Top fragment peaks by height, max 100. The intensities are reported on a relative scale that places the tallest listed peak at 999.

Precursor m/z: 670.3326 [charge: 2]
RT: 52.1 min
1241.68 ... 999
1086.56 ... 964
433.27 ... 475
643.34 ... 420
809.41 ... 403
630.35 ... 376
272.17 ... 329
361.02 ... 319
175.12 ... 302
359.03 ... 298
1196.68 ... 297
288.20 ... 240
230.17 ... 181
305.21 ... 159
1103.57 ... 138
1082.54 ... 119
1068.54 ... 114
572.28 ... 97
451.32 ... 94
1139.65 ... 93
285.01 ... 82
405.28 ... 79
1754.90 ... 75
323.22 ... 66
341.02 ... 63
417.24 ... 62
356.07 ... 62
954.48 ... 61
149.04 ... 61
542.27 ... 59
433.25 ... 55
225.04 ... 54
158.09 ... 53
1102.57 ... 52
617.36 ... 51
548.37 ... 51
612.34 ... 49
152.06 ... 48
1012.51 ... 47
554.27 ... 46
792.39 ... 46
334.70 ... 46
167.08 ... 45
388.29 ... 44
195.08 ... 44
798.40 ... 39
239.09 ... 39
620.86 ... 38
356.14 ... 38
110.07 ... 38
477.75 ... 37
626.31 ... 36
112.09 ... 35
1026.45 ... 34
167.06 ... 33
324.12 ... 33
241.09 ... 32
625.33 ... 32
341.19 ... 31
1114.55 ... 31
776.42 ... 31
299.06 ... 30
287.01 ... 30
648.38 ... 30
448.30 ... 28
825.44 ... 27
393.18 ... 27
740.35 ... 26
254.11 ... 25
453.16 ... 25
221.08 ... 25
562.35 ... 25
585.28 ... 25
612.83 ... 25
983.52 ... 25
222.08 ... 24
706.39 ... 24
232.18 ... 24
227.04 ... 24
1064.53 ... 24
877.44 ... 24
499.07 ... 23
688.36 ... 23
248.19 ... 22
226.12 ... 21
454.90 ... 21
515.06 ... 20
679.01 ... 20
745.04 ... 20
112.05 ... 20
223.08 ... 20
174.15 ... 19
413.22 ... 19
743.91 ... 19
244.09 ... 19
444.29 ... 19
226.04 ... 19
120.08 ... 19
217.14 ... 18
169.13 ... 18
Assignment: [+304.2071]-QPS[+79.9663]PEELR
Confidence: confident
Modifications: a TMTpro tag on the N-terminus and phosphorylation on S3; Formula: C48[13C]7H92N13[15N]2O21P; Calculated monoisotopic mass: 1338.6505 Da; Mass error: +0.1 ppm; Share of listed intensity explained: 26%; Backbone bonds with an ion: 5 of 7; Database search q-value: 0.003; From protein: Protein PRRC2C (Prrc2c, Q3TLH4); Residues: 499-506; Measured neutral mass: 1338.651 Da
Peak identities:
imm(R-NH3): 112.09
y1-NH3: 158.09
y1: 175.12
y2: 288.20
intact tag: 305.21
internal PEE: 356.14
a1: 405.28
y3: 417.24
b1: 433.27
y5-H2O: 625.33
y5-NH3: 626.31
y5: 643.34
y7-H3PO4: 809.41
b5-H3PO4: 825.44
b6-H3PO4: 954.48

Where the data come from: The biological source of the sample is Mus musculus. Recorded for this sample: material: chondrocytes; extract: phosphopeptide enriched (Fe-NTA); fraction: 04. The digesting enzyme was trypsin. The spectra were recorded on Orbitrap Fusion Lumos.